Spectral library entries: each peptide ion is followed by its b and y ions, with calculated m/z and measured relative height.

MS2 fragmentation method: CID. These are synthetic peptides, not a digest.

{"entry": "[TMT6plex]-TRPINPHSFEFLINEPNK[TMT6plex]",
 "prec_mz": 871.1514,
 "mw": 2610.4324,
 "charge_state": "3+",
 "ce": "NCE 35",
 "peaks": {"376.276": [8, "y1"], "406.253": [1, "b5^2"], "454.779": [2, "b6^2"], "487.319": [2, "b2"], "490.319": [2, "y2"], "523.309": [7, "b7^2"], "566.825": [6, "b8^2"], "587.371": [56, "y3"], "640.359": [6, "b9^2"], "697.456": [3, "b4"], "704.880": [24, "b10^2"], "716.414": [10, "y4"], "778.415": [63, "b11^2"], "811.499": [9, "b5"], "830.457": [37, "y5"], "834.957": [77, "b12^2"], "852.451": [1, "y12^2"], "891.499": [42, "b13^2"], "900.978": [2, "y13^2"], "943.541": [19, "y6"], "948.520": [37, "b14^2"], "1013.041": [100, "b15^2"], "1014.541": [18, "y15^2"], "1045.610": [4, "b7"], "1056.625": [8, "y7"], "1061.568": [2, "b16^2"], "1118.589": [3, "b17^2"], "1141.118": [1, "y17^2"], "1203.693": [6, "y8"], "1332.736": [1, "y9"], "1408.753": [1, "b10"], "1479.804": [1, "y10"], "1566.837": [2, "y11"]}}

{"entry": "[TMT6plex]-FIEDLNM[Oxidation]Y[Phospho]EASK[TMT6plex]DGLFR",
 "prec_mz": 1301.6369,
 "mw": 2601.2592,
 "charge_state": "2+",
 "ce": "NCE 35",
 "peaks": {"377.239": [10, "b1"], "435.271": [2, "y3"], "490.323": [10, "b2"], "492.293": [80, "y4"], "561.827": [1, "y8^2"], "607.320": [8, "y5"], "619.365": [25, "b3"], "626.348": [2, "y9^2"], "734.392": [100, "b4"], "821.381": [9, "y11^2"], "847.476": [18, "b5"], "878.402": [1, "y12^2"], "934.944": [8, "y13^2"], "961.519": [22, "b6"], "964.578": [12, "y6"], "992.458": [10, "y14^2"], "998.481": [10, "b12^2"], "1051.610": [27, "y7"], "1055.994": [10, "b13^2"], "1056.979": [8, "y15^2"], "1084.505": [5, "b14^2"], "1108.555": [10, "b7"], "1113.521": [21, "y16^2"], "1122.647": [25, "y8"], "1141.047": [6, "b15^2"], "1214.581": [16, "b16^2"], "1251.689": [60, "y9"], "1351.584": [6, "b8"], "1480.627": [12, "b9"], "1494.719": [6, "y10"], "1551.664": [9, "b10"], "1638.696": [3, "b11"], "1641.755": [7, "y11"], "1755.797": [6, "y12"], "1868.881": [33, "y13"], "1983.908": [6, "y14"], "1995.954": [6, "b12"]}}

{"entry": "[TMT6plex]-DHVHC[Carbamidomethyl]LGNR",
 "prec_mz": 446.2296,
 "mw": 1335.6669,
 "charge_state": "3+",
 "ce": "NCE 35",
 "peaks": {"173.595": [1, "y3^2"], "175.119": [10, "y1"], "230.137": [6, "y4^2"], "241.632": [5, "b2^2"], "289.162": [3, "y2"], "291.166": [3, "b3^2"], "310.153": [6, "y5^2"], "345.197": [53, "b1"], "346.183": [35, "y3"], "359.695": [38, "b4^2"], "378.682": [100, "y6^2"], "428.216": [66, "y7^2"], "439.711": [57, "b5^2"], "459.267": [31, "y4"], "482.256": [38, "b2"], "496.746": [43, "y8^2"], "524.763": [2, "b7^2"], "581.324": [69, "b3"], "619.298": [72, "y5"], "718.383": [7, "b4"], "756.357": [16, "y6"], "855.425": [2, "y7"]}}

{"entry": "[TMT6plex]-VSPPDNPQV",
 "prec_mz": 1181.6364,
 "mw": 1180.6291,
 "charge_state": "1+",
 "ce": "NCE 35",
 "peaks": {"343.198": [1, "y3"], "416.271": [11, "b2"], "457.241": [2, "y4"], "669.320": [5, "y6"], "725.403": [100, "b5"], "766.373": [71, "y7"], "839.446": [43, "b6"], "853.405": [29, "y8"], "936.499": [6, "b7"], "1064.557": [16, "b8"]}}

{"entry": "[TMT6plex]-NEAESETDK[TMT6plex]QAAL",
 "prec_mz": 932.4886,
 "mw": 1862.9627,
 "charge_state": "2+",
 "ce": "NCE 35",
 "peaks": {"344.213": [7, "b1"], "402.235": [2, "y4"], "473.256": [21, "b2"], "488.287": [1, "y7^2"], "544.293": [11, "b3"], "660.846": [2, "y10^2"], "673.335": [29, "b4"], "696.364": [2, "y11^2"], "731.875": [24, "b9^2"], "759.493": [90, "y5"], "760.367": [16, "b5"], "795.904": [72, "b10^2"], "831.423": [81, "b11^2"], "866.941": [100, "b12^2"], "874.520": [23, "y6"], "889.410": [20, "b6"], "975.567": [19, "y7"], "990.458": [7, "b7"], "1104.610": [13, "y8"], "1105.485": [89, "b8"], "1191.642": [26, "y9"], "1320.684": [9, "y10"], "1391.722": [19, "y11"], "1462.743": [2, "b9"], "1520.764": [5, "y12"]}}

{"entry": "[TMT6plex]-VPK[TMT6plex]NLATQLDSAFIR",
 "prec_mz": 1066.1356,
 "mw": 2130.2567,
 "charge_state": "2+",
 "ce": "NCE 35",
 "peaks": {"329.239": [4, "b1"], "506.309": [1, "y4"], "593.341": [31, "y5"], "655.913": [1, "b8^2"], "708.367": [2, "y6"], "712.456": [1, "b9^2"], "769.969": [4, "b10^2"], "783.549": [2, "b3"], "813.485": [3, "b11^2"], "821.452": [2, "y7"], "849.004": [5, "b12^2"], "897.592": [3, "b4"], "902.020": [100, "y14^2"], "922.538": [5, "b13^2"], "949.510": [2, "y8"], "979.080": [3, "b14^2"], "1010.676": [4, "b5"], "1050.558": [3, "y9"], "1081.713": [2, "b6"], "1121.595": [5, "y10"], "1182.761": [1, "b7"], "1234.679": [3, "y11"], "1310.820": [2, "b8"], "1348.722": [4, "y12"], "1423.904": [2, "b9"], "1538.931": [20, "b10"], "1803.033": [23, "y14"], "1957.152": [2, "b14"]}}

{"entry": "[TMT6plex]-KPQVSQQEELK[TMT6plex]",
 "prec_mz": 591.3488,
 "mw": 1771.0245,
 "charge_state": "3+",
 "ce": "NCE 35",
 "peaks": {"341.726": [5, "b4^2"], "376.276": [67, "y1"], "385.242": [10, "b5^2"], "438.255": [8, "y5^2"], "449.271": [27, "b6^2"], "455.318": [25, "b2"], "489.360": [45, "y2"], "502.285": [12, "y6^2"], "513.301": [48, "b7^2"], "545.801": [20, "y7^2"], "577.822": [90, "b8^2"], "583.377": [22, "b3"], "618.402": [45, "y3"], "642.343": [70, "b9^2"], "659.364": [15, "y9^2"], "682.445": [43, "b4"], "698.885": [100, "b10^2"], "707.891": [5, "y10^2"], "747.445": [40, "y4"], "769.477": [12, "b5"], "875.504": [18, "y5"], "897.536": [12, "b6"], "1003.562": [2, "y6"], "1025.594": [2, "b7"], "1090.594": [5, "y7"]}}

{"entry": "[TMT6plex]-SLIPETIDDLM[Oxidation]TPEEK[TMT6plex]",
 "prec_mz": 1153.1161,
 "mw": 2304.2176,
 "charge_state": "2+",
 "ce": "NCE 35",
 "peaks": {"376.276": [19, "y1"], "430.286": [35, "b2"], "505.318": [13, "y2"], "543.370": [100, "b3"], "731.414": [58, "y4"], "769.466": [16, "b5"], "832.461": [23, "y5"], "833.408": [10, "y12^2"], "870.513": [10, "b6"], "881.935": [10, "y13^2"], "938.477": [3, "y14^2"], "979.497": [13, "y6"], "983.597": [10, "b7"], "995.019": [3, "y15^2"], "1092.581": [32, "y7"], "1098.624": [39, "b8"], "1207.608": [19, "y8"], "1213.651": [39, "b9"], "1322.635": [10, "y9"], "1326.735": [10, "b10"], "1435.719": [6, "y10"], "1473.771": [10, "b11"], "1536.766": [6, "y11"], "1574.818": [6, "b12"], "1762.862": [48, "y13"], "1929.956": [6, "b15"]}}

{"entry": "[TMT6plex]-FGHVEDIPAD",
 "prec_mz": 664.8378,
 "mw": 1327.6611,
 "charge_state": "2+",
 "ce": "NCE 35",
 "peaks": {"302.135": [45, "y3"], "415.219": [3, "y4"], "457.732": [22, "b6^2"], "514.274": [12, "b7^2"], "562.801": [12, "b8^2"], "571.319": [3, "b3"], "598.319": [21, "b9^2"], "758.357": [1, "y7"], "799.430": [4, "b5"], "914.457": [6, "b6"], "1027.541": [100, "b7"]}}

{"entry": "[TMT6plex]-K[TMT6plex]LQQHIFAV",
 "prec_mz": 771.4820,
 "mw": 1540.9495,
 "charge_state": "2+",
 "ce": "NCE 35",
 "peaks": {"478.818": [6, "b4^2"], "547.348": [67, "b5^2"], "586.335": [3, "y5"], "587.428": [4, "b1"], "603.890": [100, "b6^2"], "677.424": [95, "b7^2"], "700.512": [3, "b2"], "712.943": [92, "b8^2"], "714.393": [4, "y6"], "828.571": [4, "b3"], "955.536": [2, "y8"], "956.629": [9, "b4"], "1093.688": [3, "b5"]}}

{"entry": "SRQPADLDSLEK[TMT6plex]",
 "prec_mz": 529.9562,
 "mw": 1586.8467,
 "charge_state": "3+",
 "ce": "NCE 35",
 "peaks": {"244.140": [4, "b2"], "270.648": [1, "b5^2"], "309.705": [5, "y3^2"], "353.221": [5, "y4^2"], "372.199": [3, "b3"], "376.276": [63, "y1"], "384.704": [5, "b7^2"], "410.734": [3, "y5^2"], "442.217": [9, "b8^2"], "467.276": [4, "y6^2"], "469.252": [2, "b4"], "485.733": [22, "b9^2"], "505.318": [100, "y2"], "540.289": [3, "b5"], "542.275": [52, "b10^2"], "560.308": [1, "y8^2"], "606.796": [57, "b11^2"], "608.835": [4, "y9^2"], "618.402": [7, "y3"], "655.316": [7, "b6"], "672.864": [3, "y10^2"], "705.434": [4, "y4"], "768.400": [4, "b7"], "820.461": [2, "y5"], "883.427": [5, "b8"], "970.459": [5, "b9"], "1083.543": [1, "b10"]}}

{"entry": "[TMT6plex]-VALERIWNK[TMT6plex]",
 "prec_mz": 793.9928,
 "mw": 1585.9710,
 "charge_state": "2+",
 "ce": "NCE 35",
 "peaks": {"329.239": [51, "b1"], "376.276": [59, "y1"], "399.755": [3, "b5^2"], "400.276": [45, "b2"], "456.297": [2, "b6^2"], "473.295": [100, "y5^2"], "490.319": [53, "y2"], "513.360": [31, "b3"], "537.817": [5, "y6^2"], "549.337": [6, "b7^2"], "594.359": [11, "y7^2"], "606.359": [42, "b8^2"], "629.877": [27, "y8^2"], "642.402": [100, "b4"], "676.398": [59, "y3"], "789.482": [21, "y4"], "798.503": [25, "b5"], "911.588": [26, "b6"], "945.583": [89, "y5"], "1074.626": [23, "y6"], "1097.667": [26, "b7"], "1187.710": [23, "y7"], "1211.710": [49, "b8"], "1258.747": [73, "y8"]}}